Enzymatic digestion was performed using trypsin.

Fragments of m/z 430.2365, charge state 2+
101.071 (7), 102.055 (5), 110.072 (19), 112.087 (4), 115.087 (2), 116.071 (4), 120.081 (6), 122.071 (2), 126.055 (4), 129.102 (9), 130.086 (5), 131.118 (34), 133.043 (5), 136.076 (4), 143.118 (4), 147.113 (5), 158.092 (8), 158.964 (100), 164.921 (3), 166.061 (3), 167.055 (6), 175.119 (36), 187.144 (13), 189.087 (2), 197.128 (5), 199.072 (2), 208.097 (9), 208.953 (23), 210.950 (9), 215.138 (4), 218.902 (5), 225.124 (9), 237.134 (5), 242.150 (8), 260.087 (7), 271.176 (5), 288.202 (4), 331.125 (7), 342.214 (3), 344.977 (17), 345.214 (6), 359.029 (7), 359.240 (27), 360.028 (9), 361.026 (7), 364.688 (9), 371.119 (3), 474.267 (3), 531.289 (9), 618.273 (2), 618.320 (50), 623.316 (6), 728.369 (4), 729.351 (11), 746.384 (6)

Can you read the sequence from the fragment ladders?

Since the precursor at m/z 430.2365 has charge 2+, its neutral mass is 858.458 Da.

With water plus a proton (19.018) as the starting point, the y ladder from the C-terminus reads:
y1 175.119: +156.101 = R
y2 288.202: +113.083 = L/I
y3 359.240: +71.038 = A
y4 474.267: +115.027 = D
y5 531.289: +57.022 = G
y6 618.320: +87.031 = S
y7 746.384: +128.064 = Q
MH+ minus the last y ion: 113.08 = L/I

The assignment is LQSGDALR, and calculation gives its mass as 858.456 Da. Note that the steps do not separate L from I.

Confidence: very high
Matched peaks: 101.071 [Q immonium], 112.087 [R-NH3 immonium], 158.092 [y1-NH3], 175.119 [y1], 225.124 [b2-NH3], 242.150 [b2], 260.087 [int(SGD)], 271.176 [y2-NH3], 288.202 [y2], 331.125 [int(SGDA)], 342.214 [y3-NH3], 359.240 [y3], 364.688 [y7-H2O²⁺], 474.267 [y4], 531.289 [y5], 618.320 [y6], 728.369 [y7-H2O], 729.351 [y7-NH3], 746.384 [y7]